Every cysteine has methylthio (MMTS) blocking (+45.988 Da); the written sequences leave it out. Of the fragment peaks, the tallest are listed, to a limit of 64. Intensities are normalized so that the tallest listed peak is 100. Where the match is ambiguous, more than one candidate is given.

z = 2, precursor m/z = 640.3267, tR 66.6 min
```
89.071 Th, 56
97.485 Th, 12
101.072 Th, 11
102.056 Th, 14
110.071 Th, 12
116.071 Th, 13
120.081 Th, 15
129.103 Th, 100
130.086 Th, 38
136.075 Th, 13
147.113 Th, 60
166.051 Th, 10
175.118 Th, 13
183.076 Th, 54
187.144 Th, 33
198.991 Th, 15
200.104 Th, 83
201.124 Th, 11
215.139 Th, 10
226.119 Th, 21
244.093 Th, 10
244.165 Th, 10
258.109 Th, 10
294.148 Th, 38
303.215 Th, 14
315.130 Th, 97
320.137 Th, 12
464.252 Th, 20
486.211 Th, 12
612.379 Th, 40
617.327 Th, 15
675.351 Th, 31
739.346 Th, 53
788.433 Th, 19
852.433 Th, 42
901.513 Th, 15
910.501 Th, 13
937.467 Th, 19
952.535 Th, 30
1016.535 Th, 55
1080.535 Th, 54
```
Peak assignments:
101.072,immonium Q
129.103,y1-H2O
130.086,y1-NH3
147.113,y1
183.076,b2-NH3
200.104,b2
244.093,QD internal
294.148,y2
315.130,b3
464.252,y4
675.351,y6-CH4SO
739.346,y6
788.433,y7-CH4SO
852.433,y7
901.513,y8-CH4SO
1080.535,y9
Candidates:
1) AQDLIM(+15.99)QGIM(+15.99)K (prob. 0.90)
Mods: oxidation on M6 and oxidation on M10; Precursor error: +6.0 ppm; Intensity explained: 60%; Backbone bonds with an ion: 7 of 10; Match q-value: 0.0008; Protein: Nicotinate phosphoribosyltransferase (NPT1, P39683); Position in protein: 187-197; Order taken from the database: A1-Q2, M6-Q7, G8-I9

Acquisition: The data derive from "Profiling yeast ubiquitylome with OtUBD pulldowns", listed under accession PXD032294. In terms of species, the sample is from Saccharomyces cerevisiae. The sample: material: whole cell lysate, affinity pulldown eluate; medium: YPD; time: mid-exponential phase. Proteolysis was carried out with trypsin. What were the spectra measured on? Q Exactive.